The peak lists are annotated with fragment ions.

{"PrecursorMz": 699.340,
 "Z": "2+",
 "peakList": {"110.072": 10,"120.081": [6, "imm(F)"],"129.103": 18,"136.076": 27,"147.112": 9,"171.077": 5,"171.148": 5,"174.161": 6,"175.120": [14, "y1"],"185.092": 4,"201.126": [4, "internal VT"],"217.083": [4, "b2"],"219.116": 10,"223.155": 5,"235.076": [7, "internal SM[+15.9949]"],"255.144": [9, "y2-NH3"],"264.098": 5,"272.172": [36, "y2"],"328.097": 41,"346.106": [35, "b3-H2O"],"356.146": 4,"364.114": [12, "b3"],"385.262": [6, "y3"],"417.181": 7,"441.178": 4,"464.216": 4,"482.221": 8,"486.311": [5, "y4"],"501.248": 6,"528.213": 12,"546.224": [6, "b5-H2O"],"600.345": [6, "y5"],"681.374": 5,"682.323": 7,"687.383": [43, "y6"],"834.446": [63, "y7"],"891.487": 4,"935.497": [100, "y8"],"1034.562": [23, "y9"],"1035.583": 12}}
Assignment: ESM[+15.9949]VTFSNTLPR
Confidence: 0.99
Other candidates: nothing close
Chemical formula: C59H96N16O21S
Calculated monoisotopic mass: 1396.6657 Da
Backbone bonds with an ion: 10 of 11
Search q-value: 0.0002
From protein: Phospholipid phosphatase-related protein type 4 (Plppr4, Q7TMB7)
Organism: Rattus norvegicus
Order not shown by the fragments: E1-S2

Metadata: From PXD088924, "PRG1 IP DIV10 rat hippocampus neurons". This sample is of Rattus norvegicus origin. Endogenous PRG1 (PLPPR4) was immunoprecipitated from primary rat hippocampal neurons at 10 days in vitro to find co-purifying proteins. Four acquisitions compare anti-PRG1 with mouse IgG isotype control immunoprecipitations, each with and without added CaCl2. Sample details: material: primary hippocampal neurons, immunoprecipitate; time: 10 days in vitro. The protease here was trypsin. The instrument was Q Exactive HF-X. The software merged each recognised isotope cluster into one peak at charge 1.